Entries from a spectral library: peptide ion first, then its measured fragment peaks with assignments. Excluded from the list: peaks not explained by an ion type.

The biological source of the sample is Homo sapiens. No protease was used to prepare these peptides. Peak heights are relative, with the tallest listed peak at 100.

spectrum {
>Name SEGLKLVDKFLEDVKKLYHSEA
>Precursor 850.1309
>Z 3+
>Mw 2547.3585
189.087;44 a2
217.081;72 b2
225.097;10 HS internal
228.169;9 VK internal
244.128;11 DK internal
274.102;100 b3
301.128;17 YH internal
359.192;26 a4
387.187;19 b4
412.292;9 GLKL internal
425.177;14 y4-H2O
443.187;28 y4
456.282;11 KLVD internal
515.283;9 b5
550.311;9 b10-H2O++
559.314;10 b10++
606.251;12 y5
610.353;14 b6-H2O
628.363;25 b6
719.336;13 y6
727.431;19 b7
829.415;14 y7-H2O
842.466;15 b8
847.429;24 y7
975.525;19 y8
1017.545;12 y17++
1189.617;9 y10
1190.614;10 y10 M+1
}
Estimated probability: 0.99

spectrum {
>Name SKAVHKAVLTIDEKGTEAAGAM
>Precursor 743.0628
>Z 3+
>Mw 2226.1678
199.108;31 b2-NH3
200.103;69 AAG internal
216.135;77 b2
221.096;100 y2
269.161;36 b3-H2O
287.171;34 b3
308.172;41 AVH internal
436.268;50 KAVH internal
467.797;40 b9++
495.305;35 a5
518.318;32 b10++
523.298;79 b5
632.378;37 b12++
651.397;41 b6
722.437;34 b7
821.508;77 b8
934.591;62 b9
1148.719;31 b11
1263.745;33 b12
1392.767;29 b13
}
Estimated probability: 0.99

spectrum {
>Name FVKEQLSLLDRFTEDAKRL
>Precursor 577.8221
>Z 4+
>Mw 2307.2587
173.128;24 LS-CO internal
200.139;14 y3-NH3++
201.123;14 LS internal
219.149;79 a2
228.170;11 VK internal
240.098;12 EQ-H2O internal
240.134;16 KE-H2O internal
244.171;40 y4++
247.144;19 b2
258.108;11 EQ internal
258.144;8 KE internal
288.203;12 y2
368.194;10 KEQ-H2O internal
386.206;8 KEQ internal
416.298;19 y3
486.272;10 b4-H2O
487.335;54 y4
504.283;9 b4
559.805;8 y9-NH3++
568.314;40 y9++
602.363;21 y5
616.821;8 y10-H2O++
625.828;53 y10++
632.344;19 b5
673.367;7 y11-H2O++
673.860;12 y11-NH3++
682.370;100 y11++
688.048;18 y17+++
730.405;8 b12-NH3++
731.403;13 y6
738.911;48 b12++
773.425;9 y13-H2O++
773.925;10 y13-H2O++ M+1
782.427;97 y13++
832.456;12 b7
838.969;35 y14++
894.490;8 y15-NH3++
894.988;11 y15-NH3++ M+1
903.001;16 y15++
967.518;20 y16++
979.520;8 y8
}
Estimated probability: 0.99